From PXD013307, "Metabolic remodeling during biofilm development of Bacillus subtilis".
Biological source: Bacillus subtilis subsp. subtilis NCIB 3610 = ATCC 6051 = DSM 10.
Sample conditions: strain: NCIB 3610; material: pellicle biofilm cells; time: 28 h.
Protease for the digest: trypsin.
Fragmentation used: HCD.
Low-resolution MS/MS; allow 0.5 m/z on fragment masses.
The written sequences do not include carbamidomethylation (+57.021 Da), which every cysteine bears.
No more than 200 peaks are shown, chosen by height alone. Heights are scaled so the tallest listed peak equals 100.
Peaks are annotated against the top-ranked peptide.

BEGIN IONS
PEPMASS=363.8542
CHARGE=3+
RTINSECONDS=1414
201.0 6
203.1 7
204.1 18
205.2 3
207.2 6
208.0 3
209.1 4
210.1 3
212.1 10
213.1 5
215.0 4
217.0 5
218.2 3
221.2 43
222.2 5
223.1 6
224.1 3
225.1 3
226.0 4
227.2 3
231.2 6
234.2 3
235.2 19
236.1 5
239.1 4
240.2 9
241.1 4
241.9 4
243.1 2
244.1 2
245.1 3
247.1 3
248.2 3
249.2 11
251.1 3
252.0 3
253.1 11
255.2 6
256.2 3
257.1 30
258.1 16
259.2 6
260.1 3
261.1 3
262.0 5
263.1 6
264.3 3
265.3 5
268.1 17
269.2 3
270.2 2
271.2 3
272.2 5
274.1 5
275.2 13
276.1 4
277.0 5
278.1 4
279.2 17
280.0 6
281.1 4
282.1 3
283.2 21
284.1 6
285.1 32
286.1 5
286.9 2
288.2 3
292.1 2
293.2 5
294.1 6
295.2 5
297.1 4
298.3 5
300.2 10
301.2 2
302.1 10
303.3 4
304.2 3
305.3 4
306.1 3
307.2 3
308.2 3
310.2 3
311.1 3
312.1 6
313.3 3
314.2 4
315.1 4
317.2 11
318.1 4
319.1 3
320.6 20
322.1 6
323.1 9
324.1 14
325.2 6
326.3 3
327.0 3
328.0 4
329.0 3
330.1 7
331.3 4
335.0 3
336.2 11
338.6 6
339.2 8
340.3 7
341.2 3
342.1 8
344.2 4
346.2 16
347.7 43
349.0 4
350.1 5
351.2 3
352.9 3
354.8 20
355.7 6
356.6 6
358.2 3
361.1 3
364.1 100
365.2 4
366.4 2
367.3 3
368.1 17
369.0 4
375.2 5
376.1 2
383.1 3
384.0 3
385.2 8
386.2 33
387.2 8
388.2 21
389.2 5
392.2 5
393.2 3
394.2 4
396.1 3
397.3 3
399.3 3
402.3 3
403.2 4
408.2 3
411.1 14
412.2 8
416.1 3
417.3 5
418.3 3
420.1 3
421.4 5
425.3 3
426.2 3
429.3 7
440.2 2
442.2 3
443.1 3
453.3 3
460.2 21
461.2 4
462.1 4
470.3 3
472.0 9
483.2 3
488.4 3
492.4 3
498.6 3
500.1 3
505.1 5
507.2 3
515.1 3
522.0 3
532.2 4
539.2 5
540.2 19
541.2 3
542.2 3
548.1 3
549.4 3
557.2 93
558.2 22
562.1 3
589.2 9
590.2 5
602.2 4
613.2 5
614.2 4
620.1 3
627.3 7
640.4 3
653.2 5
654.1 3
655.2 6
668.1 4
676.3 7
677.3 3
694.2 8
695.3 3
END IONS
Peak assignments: y_5 557.2, a_2 221.2, y_6++ 347.7, y_2-H2O 257.1, y_5 13C 558.2, y_4 460.2, a_3 368.1, y_5++ 279.2, y_2 275.2, b_2 249.2, y_6 694.2, y_3-H2O 385.2, y_4 13C 461.2, y_6 13C 695.3
Likeliest peptide: FTFHPGQQK (99%)
Chemical formula: C51H72N14O13
Matched intensity: 23%
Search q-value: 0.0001
Species: Bacillus subtilis
Neutral mass: 1088.541 Da
Order taken from the database: F1-T2, G6-Q7, Q8-K9